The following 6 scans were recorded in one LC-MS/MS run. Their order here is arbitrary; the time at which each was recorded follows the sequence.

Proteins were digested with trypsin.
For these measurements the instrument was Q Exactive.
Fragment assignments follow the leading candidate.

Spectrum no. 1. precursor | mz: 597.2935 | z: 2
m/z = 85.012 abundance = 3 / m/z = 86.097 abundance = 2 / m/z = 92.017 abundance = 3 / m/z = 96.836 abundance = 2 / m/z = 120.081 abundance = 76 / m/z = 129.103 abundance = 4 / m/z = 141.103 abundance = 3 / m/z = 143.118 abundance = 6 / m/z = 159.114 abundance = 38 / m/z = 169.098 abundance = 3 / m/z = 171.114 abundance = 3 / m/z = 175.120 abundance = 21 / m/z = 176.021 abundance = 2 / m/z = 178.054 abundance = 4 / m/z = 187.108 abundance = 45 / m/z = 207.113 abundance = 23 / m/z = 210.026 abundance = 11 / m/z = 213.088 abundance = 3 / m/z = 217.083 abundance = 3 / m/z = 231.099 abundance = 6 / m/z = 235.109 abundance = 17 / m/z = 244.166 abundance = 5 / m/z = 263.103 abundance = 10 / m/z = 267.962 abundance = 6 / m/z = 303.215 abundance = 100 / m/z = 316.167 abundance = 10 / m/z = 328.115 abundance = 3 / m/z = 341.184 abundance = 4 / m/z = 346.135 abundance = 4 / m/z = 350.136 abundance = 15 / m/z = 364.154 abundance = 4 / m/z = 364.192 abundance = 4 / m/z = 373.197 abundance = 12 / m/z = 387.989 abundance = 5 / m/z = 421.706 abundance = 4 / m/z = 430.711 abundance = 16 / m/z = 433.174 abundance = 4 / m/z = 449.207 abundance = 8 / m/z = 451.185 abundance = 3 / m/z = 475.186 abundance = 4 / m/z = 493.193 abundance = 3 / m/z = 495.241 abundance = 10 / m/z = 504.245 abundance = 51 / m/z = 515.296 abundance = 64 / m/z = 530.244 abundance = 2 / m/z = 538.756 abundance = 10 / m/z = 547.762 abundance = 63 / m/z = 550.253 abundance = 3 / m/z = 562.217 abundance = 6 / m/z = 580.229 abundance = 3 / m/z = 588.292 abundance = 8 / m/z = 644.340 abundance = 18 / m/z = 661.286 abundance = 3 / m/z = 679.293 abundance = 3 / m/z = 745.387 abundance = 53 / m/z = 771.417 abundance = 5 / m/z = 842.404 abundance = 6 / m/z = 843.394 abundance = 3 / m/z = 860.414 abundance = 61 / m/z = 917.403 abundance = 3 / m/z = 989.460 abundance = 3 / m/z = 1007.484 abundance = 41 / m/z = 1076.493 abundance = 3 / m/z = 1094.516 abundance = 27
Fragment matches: 175.12 y1 | 303.22 y2 | 515.30 y4 | 644.34 y5 | 745.39 y6 | 373.20 y6 2+ | 860.41 y7 | 430.71 y7 2+ | 1007.48 y8 | 504.25 y8 2+ | 1094.52 y9 | 547.76 y9 2+ | 187.11 b2 | 449.21 b4 | 550.25 b5 | 679.29 b6 | 364.19 y6-H2O 2+ | 842.40 y7-H2O | 843.39 y7-NH3 | 421.71 y7-H2O 2+ | 495.24 y8-H2O 2+ | 538.76 y9-H2O 2+ | 169.10 b2-H2O | 316.17 b3-H2O | 661.29 b6-H2O | 159.11 a2 | 588.29 prec-H2O 2+ | 207.11 internal-SF-CO | 213.09 internal-PD | 217.08 internal-DT | 231.10 internal-TE | 235.11 internal-SF | 263.10 internal-FD | 341.18 internal-PDK | 350.14 internal-SFD | 364.15 internal-FDT | 451.19 internal-SFDT | 493.19 internal-FDTE | 120.08 imm F
Possible identities:
  VSFDTEPDKR	near certain, 99%
RT (min): 46.7

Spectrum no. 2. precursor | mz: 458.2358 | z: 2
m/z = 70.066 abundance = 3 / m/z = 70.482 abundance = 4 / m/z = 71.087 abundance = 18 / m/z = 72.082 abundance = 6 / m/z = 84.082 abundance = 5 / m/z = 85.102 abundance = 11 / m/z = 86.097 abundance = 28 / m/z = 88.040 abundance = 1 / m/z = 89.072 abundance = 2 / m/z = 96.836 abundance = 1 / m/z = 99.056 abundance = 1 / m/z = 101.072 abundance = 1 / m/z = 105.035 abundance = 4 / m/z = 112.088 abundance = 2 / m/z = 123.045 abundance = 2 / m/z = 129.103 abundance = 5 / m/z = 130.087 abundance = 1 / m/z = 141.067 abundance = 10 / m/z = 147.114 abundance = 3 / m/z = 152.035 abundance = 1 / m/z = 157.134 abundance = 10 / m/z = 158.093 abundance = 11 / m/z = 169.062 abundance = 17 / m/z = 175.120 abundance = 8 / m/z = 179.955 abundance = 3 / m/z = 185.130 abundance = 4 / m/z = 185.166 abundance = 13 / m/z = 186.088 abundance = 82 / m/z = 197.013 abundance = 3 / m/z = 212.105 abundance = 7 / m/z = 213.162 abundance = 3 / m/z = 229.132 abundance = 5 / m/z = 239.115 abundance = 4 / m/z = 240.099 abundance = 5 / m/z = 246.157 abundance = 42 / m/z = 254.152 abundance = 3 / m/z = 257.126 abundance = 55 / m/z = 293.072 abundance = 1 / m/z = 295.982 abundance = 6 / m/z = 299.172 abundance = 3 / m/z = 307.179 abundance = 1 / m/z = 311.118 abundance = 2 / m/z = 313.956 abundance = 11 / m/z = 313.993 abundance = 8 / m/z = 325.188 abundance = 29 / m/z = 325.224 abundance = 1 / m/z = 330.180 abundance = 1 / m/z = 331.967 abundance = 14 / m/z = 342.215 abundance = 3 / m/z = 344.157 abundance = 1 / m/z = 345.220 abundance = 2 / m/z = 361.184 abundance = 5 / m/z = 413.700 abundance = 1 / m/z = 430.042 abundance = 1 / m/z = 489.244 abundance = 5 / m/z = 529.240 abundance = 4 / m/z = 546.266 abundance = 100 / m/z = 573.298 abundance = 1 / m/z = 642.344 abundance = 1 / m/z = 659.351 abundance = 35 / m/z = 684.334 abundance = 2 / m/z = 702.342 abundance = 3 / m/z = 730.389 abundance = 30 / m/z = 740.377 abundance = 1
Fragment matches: 175.12 y1 | 246.16 y2 | 361.18 y3 | 489.24 y4 | 546.27 y5 | 659.35 y6 | 330.18 y6 2+ | 730.39 y7 | 186.09 b2 | 257.13 b3 | 344.16 y3-NH3 | 529.24 y5-NH3 | 169.06 b2-NH3 | 239.12 b3-H2O | 240.10 b3-NH3 | 158.09 a2 | 229.13 a3 | 157.13 internal-AI-CO | 185.13 internal-AI | 299.17 internal-NAI | 86.10 imm L/I | 88.04 imm D | 101.07 imm Q | 112.09 imm R-NH3
Possible identities:
  ANAIGQDAR	near certain, 99%
RT (min): 18.1

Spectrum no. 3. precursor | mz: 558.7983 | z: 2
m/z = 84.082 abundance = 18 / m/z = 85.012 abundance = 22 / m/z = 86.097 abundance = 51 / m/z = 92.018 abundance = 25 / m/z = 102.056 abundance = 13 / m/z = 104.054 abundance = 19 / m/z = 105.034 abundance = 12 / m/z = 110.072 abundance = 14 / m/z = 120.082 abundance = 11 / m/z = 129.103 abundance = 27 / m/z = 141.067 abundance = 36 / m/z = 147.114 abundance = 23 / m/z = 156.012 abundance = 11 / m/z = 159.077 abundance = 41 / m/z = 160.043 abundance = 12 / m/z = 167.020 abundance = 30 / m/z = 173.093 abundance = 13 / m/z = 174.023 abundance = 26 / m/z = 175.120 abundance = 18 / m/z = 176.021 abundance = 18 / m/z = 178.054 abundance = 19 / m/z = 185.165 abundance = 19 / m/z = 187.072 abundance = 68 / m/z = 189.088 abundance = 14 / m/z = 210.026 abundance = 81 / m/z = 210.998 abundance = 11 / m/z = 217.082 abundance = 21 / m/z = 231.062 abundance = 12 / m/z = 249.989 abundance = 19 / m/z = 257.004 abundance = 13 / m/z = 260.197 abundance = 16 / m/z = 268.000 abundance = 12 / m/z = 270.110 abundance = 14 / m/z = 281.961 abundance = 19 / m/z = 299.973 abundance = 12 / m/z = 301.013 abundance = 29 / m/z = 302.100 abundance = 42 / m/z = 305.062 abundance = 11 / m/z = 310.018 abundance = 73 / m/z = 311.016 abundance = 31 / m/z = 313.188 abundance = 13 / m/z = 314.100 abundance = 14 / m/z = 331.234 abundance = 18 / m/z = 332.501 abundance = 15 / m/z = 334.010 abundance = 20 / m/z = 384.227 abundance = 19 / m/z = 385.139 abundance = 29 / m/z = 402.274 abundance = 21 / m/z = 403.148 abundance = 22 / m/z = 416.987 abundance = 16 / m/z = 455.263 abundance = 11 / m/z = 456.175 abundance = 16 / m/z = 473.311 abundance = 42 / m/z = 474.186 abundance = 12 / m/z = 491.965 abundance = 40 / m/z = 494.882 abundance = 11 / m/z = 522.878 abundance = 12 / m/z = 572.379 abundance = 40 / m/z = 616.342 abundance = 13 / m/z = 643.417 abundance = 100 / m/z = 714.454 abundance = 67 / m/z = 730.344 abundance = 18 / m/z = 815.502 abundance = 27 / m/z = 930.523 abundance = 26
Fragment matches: 147.11 y1 | 260.20 y2 | 331.23 y3 | 402.27 y4 | 473.31 y5 | 572.38 y6 | 643.42 y7 | 714.45 y8 | 815.50 y9 | 930.52 y10 | 187.07 b2 | 302.10 b3 | 403.15 b4 | 474.19 b5 | 129.10 y1-H2O | 385.14 b4-H2O | 456.18 b5-H2O | 159.08 a2 | 173.09 internal-TA | 189.09 internal-DT-CO | 217.08 internal-DT | 231.06 internal-DD | 313.19 internal-AAVA | 84.08 imm K-NH3 | 86.10 imm L/I
Possible identities:
  ADDTAAVAAALK	near certain, 99%
RT (min): 68.4

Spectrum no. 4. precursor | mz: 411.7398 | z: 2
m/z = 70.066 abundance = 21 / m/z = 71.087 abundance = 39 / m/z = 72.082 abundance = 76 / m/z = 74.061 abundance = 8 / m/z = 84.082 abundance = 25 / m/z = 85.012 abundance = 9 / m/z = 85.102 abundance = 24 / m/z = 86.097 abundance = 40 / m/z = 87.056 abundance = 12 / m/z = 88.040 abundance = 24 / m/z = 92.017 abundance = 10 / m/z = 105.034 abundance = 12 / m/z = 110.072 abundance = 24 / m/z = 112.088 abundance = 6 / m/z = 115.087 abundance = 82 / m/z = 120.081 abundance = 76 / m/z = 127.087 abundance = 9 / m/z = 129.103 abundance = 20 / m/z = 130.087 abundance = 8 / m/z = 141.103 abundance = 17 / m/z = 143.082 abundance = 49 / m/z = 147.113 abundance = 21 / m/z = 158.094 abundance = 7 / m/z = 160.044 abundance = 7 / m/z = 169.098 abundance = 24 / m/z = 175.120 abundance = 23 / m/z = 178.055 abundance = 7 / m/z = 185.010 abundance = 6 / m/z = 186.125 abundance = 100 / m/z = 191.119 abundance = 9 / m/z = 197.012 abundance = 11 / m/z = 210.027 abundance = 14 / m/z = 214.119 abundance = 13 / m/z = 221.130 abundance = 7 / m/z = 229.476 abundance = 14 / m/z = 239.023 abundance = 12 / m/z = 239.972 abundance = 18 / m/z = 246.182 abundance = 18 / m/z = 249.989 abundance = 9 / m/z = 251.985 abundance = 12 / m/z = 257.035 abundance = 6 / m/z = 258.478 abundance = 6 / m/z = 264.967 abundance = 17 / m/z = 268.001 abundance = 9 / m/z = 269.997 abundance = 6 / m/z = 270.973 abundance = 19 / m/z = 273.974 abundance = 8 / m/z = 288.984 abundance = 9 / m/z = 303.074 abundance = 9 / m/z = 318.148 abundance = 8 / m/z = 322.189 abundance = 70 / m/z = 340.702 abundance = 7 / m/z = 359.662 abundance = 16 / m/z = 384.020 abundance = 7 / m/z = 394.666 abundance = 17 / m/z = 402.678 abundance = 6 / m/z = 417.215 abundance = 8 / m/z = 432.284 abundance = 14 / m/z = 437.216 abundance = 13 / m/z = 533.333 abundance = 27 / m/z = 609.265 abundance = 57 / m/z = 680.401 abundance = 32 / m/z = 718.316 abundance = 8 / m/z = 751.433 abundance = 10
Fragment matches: 147.11 y1 | 246.18 y2 | 432.28 y4 | 533.33 y5 | 680.40 y6 | 340.70 y6 2+ | 751.43 y7 | 143.08 b2 | 129.10 y1-H2O | 130.09 y1-NH3 | 115.09 a2 | 72.08 imm V | 74.06 imm T | 84.08 imm K-NH3 | 120.08 imm F
Possible identities:
  AAFTSVVK	near certain, 99%
RT (min): 45.9

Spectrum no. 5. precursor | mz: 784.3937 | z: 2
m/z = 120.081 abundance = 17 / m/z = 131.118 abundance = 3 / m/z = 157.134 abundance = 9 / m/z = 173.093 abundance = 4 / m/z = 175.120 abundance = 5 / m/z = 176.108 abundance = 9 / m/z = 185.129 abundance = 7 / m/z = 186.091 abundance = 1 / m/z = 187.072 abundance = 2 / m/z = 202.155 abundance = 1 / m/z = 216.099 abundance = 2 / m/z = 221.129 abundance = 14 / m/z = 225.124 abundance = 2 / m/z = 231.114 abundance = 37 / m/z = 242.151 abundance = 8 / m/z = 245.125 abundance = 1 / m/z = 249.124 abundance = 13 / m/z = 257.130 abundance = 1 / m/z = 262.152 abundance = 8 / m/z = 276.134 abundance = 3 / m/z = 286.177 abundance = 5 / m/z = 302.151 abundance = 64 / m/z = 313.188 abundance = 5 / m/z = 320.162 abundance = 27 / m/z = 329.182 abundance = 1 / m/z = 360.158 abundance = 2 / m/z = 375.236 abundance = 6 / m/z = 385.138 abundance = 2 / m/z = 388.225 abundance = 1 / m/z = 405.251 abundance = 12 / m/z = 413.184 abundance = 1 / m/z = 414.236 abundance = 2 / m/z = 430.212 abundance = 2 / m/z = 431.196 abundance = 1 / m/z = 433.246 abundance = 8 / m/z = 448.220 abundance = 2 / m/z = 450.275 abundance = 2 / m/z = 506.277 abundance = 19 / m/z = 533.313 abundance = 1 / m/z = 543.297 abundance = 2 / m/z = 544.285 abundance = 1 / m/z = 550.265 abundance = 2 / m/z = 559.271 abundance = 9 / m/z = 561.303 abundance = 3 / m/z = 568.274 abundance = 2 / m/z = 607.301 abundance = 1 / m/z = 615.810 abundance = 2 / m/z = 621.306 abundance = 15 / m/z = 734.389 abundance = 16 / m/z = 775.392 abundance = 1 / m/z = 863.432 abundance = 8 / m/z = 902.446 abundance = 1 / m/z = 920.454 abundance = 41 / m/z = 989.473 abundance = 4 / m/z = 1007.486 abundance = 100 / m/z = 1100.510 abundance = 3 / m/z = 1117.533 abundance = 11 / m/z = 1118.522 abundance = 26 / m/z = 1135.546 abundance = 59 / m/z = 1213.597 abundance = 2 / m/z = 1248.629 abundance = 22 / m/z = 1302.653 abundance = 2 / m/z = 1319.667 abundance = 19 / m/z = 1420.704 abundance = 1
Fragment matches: 175.12 y1 | 262.15 y2 | 375.24 y3 | 506.28 y4 | 621.31 y5 | 734.39 y6 | 863.43 y7 | 920.45 y8 | 1007.49 y9 | 1135.55 y10 | 568.27 y10 2+ | 1248.63 y11 | 1319.67 y12 | 1420.70 y13 | 249.12 b2 | 320.16 b3 | 433.25 b4 | 561.30 b5 | 245.13 y2-NH3 | 902.45 y8-H2O | 989.47 y9-H2O | 1117.53 y10-H2O | 1118.52 y10-NH3 | 559.27 y10-H2O 2+ | 615.81 y11-H2O 2+ | 231.11 b2-H2O | 302.15 b3-H2O | 543.30 b5-H2O | 221.13 a2 | 405.25 a4 | 533.31 a5 | 775.39 prec-H2O 2+ | 157.13 internal-AL-CO | 173.09 internal-TA | 185.13 internal-AL | 187.07 internal-GE | 216.10 internal-QS | 242.15 internal-LQ | 286.18 internal-TAL | 313.19 internal-ALQ | 329.18 internal-LQS | 360.16 internal-IDM | 414.24 internal-TALQ | 120.08 imm F
Possible identities:
  FTALQSGEIDMLSR	near certain, 99%
RT (min): 98.9

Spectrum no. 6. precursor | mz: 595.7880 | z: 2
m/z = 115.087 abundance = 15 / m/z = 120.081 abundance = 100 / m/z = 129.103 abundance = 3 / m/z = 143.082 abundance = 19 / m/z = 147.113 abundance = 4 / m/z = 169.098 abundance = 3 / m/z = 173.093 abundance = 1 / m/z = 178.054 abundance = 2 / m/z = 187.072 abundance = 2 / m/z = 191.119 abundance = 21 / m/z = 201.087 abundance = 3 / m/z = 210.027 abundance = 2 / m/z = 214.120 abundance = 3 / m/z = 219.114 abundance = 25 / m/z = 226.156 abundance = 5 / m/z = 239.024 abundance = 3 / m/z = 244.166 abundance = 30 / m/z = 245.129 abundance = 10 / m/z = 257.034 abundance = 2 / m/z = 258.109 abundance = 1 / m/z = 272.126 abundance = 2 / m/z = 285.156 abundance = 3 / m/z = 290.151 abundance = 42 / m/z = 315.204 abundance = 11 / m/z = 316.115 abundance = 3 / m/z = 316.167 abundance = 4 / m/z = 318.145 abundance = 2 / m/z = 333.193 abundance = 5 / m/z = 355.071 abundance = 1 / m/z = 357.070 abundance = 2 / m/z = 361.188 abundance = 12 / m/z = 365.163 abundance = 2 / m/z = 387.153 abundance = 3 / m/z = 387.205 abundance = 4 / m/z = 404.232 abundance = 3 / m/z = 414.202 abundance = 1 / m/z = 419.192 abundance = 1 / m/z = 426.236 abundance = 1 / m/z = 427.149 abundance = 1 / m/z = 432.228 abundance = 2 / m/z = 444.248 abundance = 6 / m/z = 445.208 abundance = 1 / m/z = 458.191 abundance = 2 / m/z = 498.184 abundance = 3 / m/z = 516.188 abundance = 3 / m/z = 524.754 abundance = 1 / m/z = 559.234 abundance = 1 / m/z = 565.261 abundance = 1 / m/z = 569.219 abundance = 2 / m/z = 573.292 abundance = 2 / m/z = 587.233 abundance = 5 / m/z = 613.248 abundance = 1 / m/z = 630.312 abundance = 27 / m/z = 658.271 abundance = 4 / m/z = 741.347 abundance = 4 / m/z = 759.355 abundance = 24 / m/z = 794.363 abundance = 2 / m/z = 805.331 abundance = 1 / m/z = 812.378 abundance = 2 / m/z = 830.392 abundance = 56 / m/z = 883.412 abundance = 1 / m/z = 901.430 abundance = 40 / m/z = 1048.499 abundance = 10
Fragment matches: 147.11 y1 | 244.17 y2 | 315.20 y3 | 444.25 y4 | 573.29 y5 | 630.31 y6 | 759.36 y7 | 830.39 y8 | 901.43 y9 | 1048.50 y10 | 524.75 y10 2+ | 143.08 b2 | 290.15 b3 | 361.19 b4 | 432.23 b5 | 129.10 y1-H2O | 226.16 y2-H2O | 426.24 y4-H2O | 741.35 y7-H2O | 812.38 y8-H2O | 883.41 y9-H2O | 115.09 a2 | 333.19 a4 | 404.23 a5 | 169.10 internal-AP | 173.09 internal-AE-CO | 187.07 internal-EG | 191.12 internal-AF-CO | 201.09 internal-AE | 219.11 internal-AF | 258.11 internal-AEG | 272.13 internal-AAE | 316.12 internal-EGE | 387.15 internal-AEGE | 419.19 internal-FAAE | 120.08 imm F
Possible identities:
  AAFAAEGEEAPK	near certain, 99%
RT (min): 46.0